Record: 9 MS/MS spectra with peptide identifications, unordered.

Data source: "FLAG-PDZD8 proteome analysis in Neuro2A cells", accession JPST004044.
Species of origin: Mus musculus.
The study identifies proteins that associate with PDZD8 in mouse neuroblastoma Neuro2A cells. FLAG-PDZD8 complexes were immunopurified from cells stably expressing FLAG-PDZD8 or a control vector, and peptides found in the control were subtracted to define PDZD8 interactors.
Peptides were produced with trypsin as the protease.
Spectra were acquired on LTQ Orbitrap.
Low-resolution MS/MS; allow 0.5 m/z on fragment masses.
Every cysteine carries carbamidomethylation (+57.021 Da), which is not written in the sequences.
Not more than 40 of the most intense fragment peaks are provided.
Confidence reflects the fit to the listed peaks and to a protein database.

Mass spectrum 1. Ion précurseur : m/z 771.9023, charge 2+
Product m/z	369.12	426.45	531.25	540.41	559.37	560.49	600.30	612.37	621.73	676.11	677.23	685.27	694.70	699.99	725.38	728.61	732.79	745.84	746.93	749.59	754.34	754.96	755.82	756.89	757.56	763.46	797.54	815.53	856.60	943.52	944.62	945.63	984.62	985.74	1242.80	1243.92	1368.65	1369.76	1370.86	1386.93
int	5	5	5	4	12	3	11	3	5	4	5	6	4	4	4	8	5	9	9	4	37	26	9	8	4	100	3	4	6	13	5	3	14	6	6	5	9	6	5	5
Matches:
1) GSREEKQKPQAER, confident, 99%
Species: Mus musculus | Observed mass: 1541.790 Da
Identified fragments:
- y5, 600.30
- y6, 728.61
- y7, 856.60
- y8, 984.62
- y10, 1242.80
- y11^2+, 699.99
- b5, 559.37
- b7, 815.53
- b8, 943.52
- b12, 1368.65
- b7-18, 797.54
- a5, 531.25
- b5 M+1, 560.49
- b8 M+1, 944.62
- y8 M+1, 985.74
- y10 M+1, 1243.92
- b12 M+1, 1369.76

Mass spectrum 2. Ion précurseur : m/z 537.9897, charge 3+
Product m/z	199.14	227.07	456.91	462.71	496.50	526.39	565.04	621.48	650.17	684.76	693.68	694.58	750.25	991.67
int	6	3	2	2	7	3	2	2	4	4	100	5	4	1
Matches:
1) LISGIHPPPQKLPSK, probable, 90%
Species: Mus musculus | Observed mass: 1610.947 Da
Identified fragments:
- y9, 991.67
- y9^2+, 496.50
- y10^2+, 565.04
- y12^2+, 650.17
- y13^2+, 693.68
- y13^3+, 462.71
- y14^2+, 750.25
- b2, 227.07
- b6, 621.48
- a2, 199.14

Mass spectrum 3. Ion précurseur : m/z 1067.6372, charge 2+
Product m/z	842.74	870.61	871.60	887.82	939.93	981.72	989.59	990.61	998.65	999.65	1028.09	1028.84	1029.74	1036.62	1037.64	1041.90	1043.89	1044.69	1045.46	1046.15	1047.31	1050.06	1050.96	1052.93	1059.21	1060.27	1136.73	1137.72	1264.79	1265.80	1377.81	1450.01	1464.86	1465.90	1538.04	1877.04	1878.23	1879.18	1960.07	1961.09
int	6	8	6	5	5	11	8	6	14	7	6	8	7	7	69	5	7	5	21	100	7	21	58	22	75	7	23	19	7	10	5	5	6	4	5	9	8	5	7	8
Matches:
1) RTPTTLSIKPLGAISPVLNR, probable, 90%
Species: Mus musculus | Observed mass: 2133.260 Da
Identified fragments:
- y11, 1136.73
- y12, 1264.79
- y13, 1377.81
- y14, 1464.86
- y18, 1877.04
- y19^2+, 989.59
- b8, 870.61
- b9, 998.65
- b12, 1265.80
- b14, 1450.01
- b9-17, 981.72
- b9 M+1, 999.65
- y11 M+1, 1137.72
- y14 M+1, 1465.90
- y18 M+1, 1878.23

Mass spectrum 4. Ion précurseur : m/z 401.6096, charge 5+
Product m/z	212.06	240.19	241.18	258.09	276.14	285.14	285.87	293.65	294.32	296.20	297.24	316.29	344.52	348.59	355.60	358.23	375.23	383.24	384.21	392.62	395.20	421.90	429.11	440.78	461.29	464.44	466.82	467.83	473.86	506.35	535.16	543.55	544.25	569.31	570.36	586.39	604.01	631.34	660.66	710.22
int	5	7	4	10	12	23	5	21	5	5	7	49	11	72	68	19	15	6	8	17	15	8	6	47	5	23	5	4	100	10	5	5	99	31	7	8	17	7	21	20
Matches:
1) YLKEGEPDHHIVPNVEK, confident, 99%
Species: Mus musculus | Observed mass: 2003.012 Da
Identified fragments:
- y2, 276.14
- y3, 375.23
- y5, 586.39
- y5^2+, 293.65
- b5^2+, 296.20
- b8^2+, 466.82
- b9^2+, 535.16
- b10^2+, 604.01
- b11^2+, 660.66
- b11^3+, 440.78
- b12^2+, 710.22
- b12^3+, 473.86
- b14^3+, 544.25
- y2-18, 258.09
- y5-17, 569.31
- y3-17 or y9^3+, 358.23
- a4 or b13^3+, 506.35
- y5-17 M+1, 570.36

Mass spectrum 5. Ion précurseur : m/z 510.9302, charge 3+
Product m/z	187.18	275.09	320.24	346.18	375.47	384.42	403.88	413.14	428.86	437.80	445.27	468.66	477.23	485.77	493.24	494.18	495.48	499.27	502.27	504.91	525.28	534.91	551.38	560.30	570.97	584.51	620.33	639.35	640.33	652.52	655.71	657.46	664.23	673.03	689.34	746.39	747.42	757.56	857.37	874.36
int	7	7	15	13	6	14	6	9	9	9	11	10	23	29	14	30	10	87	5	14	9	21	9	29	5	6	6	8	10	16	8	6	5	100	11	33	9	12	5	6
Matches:
1) QVKSVDQGEDVAAGK, confident, 99%
Species: Mus musculus | Observed mass: 1529.769 Da
Identified fragments:
- y3, 275.09
- y4, 346.18
- y5, 445.27
- y6, 560.30
- y7, 689.34
- y8, 746.39
- y9, 874.36
- y9^2+, 437.80
- y10^2+, 495.48
- y13^2+, 652.52
- b6, 657.46
- b13^2+, 664.23
- y2-17, 187.18
- y9-17, 857.37
- y9-18^2+, 428.86
- b5-17, 525.28
- b6-18, 639.35
- b6-17, 640.33
- b7-18^2+, 384.42
- b9-18^2+, 477.23
- b10-18^2+, 534.91
- b11-18^2+, 584.51
- p-18^3+, 504.91
- y8 M+1, 747.42

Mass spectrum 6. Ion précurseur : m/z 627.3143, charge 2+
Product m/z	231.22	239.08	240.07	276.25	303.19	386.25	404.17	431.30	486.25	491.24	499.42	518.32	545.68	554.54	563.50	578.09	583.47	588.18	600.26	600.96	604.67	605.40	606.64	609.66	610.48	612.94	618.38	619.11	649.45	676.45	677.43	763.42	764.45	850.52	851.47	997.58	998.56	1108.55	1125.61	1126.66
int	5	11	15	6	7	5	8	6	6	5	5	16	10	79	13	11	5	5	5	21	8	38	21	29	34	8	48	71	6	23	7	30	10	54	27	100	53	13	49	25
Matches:
1) KQFSSASSQQR, confident, 99%
Species: Mus musculus | Observed mass: 1252.614 Da
Identified fragments:
- y3, 431.30
- y4, 518.32
- y5, 605.40
- y6, 676.45
- y7, 763.42
- y8, 850.52
- y9, 997.58
- y9^2+, 499.42
- y10, 1125.61
- y10^2+, 563.50
- b3, 404.17
- b4, 491.24
- b6, 649.45
- y10-17, 1108.55
- y10-18^2+, 554.54
- b2-18, 239.08
- b2-17, 240.07
- b3-18, 386.25
- p-18^2+, 618.38
- y6 M+1, 677.43
- y7 M+1, 764.45
- y8 M+1, 851.47
- y9 M+1, 998.56
- y10 M+1, 1126.66

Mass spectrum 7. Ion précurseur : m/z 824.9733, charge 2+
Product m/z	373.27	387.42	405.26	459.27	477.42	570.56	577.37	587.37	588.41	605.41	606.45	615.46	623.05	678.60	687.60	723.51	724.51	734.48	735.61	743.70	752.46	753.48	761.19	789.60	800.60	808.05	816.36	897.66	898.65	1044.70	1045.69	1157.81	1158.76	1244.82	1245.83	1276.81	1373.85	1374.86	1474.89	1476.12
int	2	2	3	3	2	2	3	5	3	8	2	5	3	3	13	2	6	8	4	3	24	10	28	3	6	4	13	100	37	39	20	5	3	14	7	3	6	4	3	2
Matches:
1) KFESLFPGKLEVVR, confident, 99%
Species: Mus musculus | Observed mass: 1647.932 Da
Identified fragments:
- y3, 373.27
- y5, 615.46
- y6, 743.70
- y7, 800.60
- y8, 897.66
- y9, 1044.70
- y10, 1157.81
- y11, 1244.82
- y11^2+, 623.05
- y12, 1373.85
- y12^2+, 687.60
- y13^2+, 761.19
- b3, 405.26
- b5, 605.41
- b6, 752.46
- b11, 1276.81
- b13, 1474.89
- y10-18^2+, 570.56
- y12-18^2+, 678.60
- b3-18, 387.42
- b5-18, 587.37
- b6-18, 734.48
- a5, 577.37
- a6, 724.51
- p-18^2+, 816.36
- b5 M+1, 606.45
- b6-18 M+1, 735.61
- b6 M+1, 753.48
- y8 M+1, 898.65
- y9 M+1, 1045.69
- y10 M+1, 1158.76
- y11 M+1, 1245.83
- y12 M+1, 1374.86

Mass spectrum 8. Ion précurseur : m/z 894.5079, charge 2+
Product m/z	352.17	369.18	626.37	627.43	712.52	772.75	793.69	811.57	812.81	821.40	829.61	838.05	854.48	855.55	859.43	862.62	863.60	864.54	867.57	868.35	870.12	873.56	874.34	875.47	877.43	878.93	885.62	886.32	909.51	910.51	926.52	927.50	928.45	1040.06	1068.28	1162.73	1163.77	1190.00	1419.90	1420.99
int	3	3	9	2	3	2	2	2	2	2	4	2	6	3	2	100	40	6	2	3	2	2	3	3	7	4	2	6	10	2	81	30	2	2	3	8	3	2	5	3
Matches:
1) NLRLEGQDPLLGLPPR, probable, 90%
Species: Mus musculus | Observed mass: 1787.001 Da
Identified fragments:
- y3, 369.18
- y8, 862.62
- y11, 1162.73
- b5, 626.37
- b7, 811.57
- b8, 926.52
- b13, 1419.90
- y3-17, 352.17
- b8-17, 909.51
- p-18^2+, 885.62
- b5 M+1, 627.43
- y8 M+1, 863.60
- b8-17 M+1, 910.51
- b8 M+1, 927.50
- y11 M+1, 1163.77
- b13 M+1, 1420.99

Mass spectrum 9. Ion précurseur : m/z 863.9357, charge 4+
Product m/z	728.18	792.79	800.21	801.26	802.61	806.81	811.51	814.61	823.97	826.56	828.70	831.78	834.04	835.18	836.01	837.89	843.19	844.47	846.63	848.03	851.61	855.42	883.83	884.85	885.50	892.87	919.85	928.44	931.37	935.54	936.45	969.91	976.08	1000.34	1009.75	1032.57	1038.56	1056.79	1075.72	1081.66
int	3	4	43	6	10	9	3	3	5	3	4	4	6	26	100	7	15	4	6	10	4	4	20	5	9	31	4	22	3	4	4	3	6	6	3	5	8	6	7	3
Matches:
1) LVQSTDGYAGHVIIETVAPNSPAAMADLQRGDR, probable, 90%
Species: Mus musculus | Observed mass: 3451.714 Da
Identified fragments:
- y15^2+, 800.21
- y30^3+, 1038.56
- b16^2+, 843.19
- b17^2+, 892.87
- b18^2+, 928.44